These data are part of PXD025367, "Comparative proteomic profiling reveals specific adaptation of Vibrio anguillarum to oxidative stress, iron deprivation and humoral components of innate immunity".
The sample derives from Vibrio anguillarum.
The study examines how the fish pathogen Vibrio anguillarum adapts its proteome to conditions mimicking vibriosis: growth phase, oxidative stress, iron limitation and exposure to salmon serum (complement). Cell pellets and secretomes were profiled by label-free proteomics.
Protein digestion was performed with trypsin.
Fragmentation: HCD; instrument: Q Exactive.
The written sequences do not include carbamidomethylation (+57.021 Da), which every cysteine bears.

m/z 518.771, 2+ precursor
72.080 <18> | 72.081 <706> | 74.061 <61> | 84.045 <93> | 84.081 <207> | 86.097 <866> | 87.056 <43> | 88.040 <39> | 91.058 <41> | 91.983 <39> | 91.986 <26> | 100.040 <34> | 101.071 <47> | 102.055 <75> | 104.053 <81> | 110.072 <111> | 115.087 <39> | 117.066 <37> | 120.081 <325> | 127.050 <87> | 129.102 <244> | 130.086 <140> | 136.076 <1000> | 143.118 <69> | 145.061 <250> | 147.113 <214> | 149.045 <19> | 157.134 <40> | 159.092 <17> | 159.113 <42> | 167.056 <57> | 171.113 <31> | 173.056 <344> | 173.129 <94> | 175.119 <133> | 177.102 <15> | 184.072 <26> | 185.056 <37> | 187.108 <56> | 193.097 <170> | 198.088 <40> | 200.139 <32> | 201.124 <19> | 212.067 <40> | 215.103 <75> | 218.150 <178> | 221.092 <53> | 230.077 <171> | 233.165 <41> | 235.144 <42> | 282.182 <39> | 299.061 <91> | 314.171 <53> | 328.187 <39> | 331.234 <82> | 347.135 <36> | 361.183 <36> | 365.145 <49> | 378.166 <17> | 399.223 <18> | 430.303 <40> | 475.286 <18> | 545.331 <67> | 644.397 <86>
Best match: N[+0.9840]GGYVDVLAK (confident, 98%)
Molecular formula: C46H73N11O16 | Calculated mass: 1035.5237 Da | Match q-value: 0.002 | Neutral mass: 1035.527 Da
Labelled peaks:
72.080 <18> "n/a" | 72.081 <706> "V immonium" | 74.061 <61> "n/a" | 84.045 <93> "n/a" | 84.081 <207> "K-NH3 immonium" | 86.097 <866> "L/I immonium" | 87.056 <43> "n/a" | 88.040 <39> "a1+" | 91.058 <41> "n/a" | 91.983 <39> "n/a" | 91.986 <26> "n/a" | 100.040 <34> "n/a" | 101.071 <47> "n/a" | 102.055 <75> "n/a" | 104.053 <81> "n/a" | 110.072 <111> "n/a" | 115.087 <39> "n/a" | 117.066 <37> "n/a" | 120.081 <325> "n/a" | 127.050 <87> "n/a" | 129.102 <244> "y1-H2O+" | 130.086 <140> "y1-NH3+" | 136.076 <1000> "Y immonium" | 143.118 <69> "n/a" | 145.061 <250> "a2+" | 147.113 <214> "y1+" | 149.045 <19> "n/a" | 157.134 <40> "n/a" | 159.092 <17> "n/a" | 159.113 <42> "n/a" | 167.056 <57> "n/a" | 171.113 <31> "n/a" | 173.056 <344> "b2+" | 173.129 <94> "n/a" | 175.119 <133> "n/a" | 177.102 <15> "n/a" | 184.072 <26> "n/a" | 185.056 <37> "n/a" | 187.108 <56> "int VD-CO" | 193.097 <170> "int GY-CO" | 198.088 <40> "n/a" | 200.139 <32> "y2-H2O+" | 201.124 <19> "y2-NH3+" | 212.067 <40> "b3-H2O+" | 215.103 <75> "int VD" | 218.150 <178> "y2+" | 221.092 <53> "int GY" | 230.077 <171> "b3+" | 233.165 <41> "n/a" | 235.144 <42> "n/a" | 282.182 <39> "n/a" | 299.061 <91> "n/a" | 314.171 <53> "int VDV" | 328.187 <39> "int DVL" | 331.234 <82> "y3+" | 347.135 <36> "n/a" | 361.183 <36> "n/a" | 365.145 <49> "n/a" | 378.166 <17> "int YVD" | 399.223 <18> "int DVLA" | 430.303 <40> "y4+" | 475.286 <18> "n/a" | 545.331 <67> "y5+" | 644.397 <86> "y6+"